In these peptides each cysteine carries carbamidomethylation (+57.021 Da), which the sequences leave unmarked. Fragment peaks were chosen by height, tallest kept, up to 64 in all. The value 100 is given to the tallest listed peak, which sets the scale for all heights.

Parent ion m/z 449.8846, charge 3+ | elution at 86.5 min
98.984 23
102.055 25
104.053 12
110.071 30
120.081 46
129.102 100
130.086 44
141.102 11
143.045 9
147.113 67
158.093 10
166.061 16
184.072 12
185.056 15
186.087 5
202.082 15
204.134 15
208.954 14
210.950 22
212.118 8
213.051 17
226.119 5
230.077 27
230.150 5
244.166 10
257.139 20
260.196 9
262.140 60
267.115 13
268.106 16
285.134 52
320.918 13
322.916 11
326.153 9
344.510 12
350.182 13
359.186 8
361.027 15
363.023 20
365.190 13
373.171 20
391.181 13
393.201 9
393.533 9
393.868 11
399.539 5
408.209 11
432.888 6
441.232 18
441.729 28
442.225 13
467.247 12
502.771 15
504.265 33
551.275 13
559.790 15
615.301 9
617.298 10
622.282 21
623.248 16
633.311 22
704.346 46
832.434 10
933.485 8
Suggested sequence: NDNATKAELEDK (0.99)
Modifications: none | Theoretical neutral mass: 1346.6314 Da | Error: +0.4 ppm | Matched intensity: 49% | Bond coverage: 11 of 11 | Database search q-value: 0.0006 | From protein: Chaperone protein DnaK (dnaK, P55994) | Protein positions: 572-583 | Species: Helicobacter pylori | Measured neutral mass: 1346.632 Da
What each peak is:
98.984 23 n/a
102.055 25 imm(E)
104.053 12 n/a
110.071 30 n/a
120.081 46 n/a
129.102 100 y1-H2O
130.086 44 y1-NH3
141.102 11 n/a
143.045 9 n/a
147.113 67 y1
158.093 10 n/a
166.061 16 n/a
184.072 12 n/a
185.056 15 n/a
186.087 5 n/a
202.082 15 a2
204.134 15 n/a
208.954 14 n/a
210.950 22 n/a
212.118 8 n/a
213.051 17 b2-NH3
226.119 5 n/a
230.077 27 b2
230.150 5 n/a
244.166 10 n/a
257.139 20 n/a
260.196 9 n/a
262.140 60 y2
267.115 13 n/a
268.106 16 n/a
285.134 52 n/a
320.918 13 n/a
322.916 11 n/a
326.153 9 n/a
344.510 12 n/a
350.182 13 n/a
359.186 8 n/a
361.027 15 n/a
363.023 20 n/a
365.190 13 n/a
373.171 20 y3-H2O
391.181 13 y3
393.201 9 n/a
393.533 9 n/a
393.868 11 n/a
399.539 5 n/a
408.209 11 y7-NH3++
432.888 6 n/a
441.232 18 n/a
441.729 28 n/a
442.225 13 n/a
467.247 12 y8++
502.771 15 y9++
504.265 33 y4
551.275 13 y10-NH3++
559.790 15 y10++
615.301 9 y5-H2O
617.298 10 y11++
622.282 21 n/a
623.248 16 n/a
633.311 22 y5
704.346 46 y6
832.434 10 y7
933.485 8 y8

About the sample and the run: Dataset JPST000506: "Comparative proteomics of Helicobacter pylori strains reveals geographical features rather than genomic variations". Recorded for this sample: organism: Helicobacter pylori. The protease used was trypsin.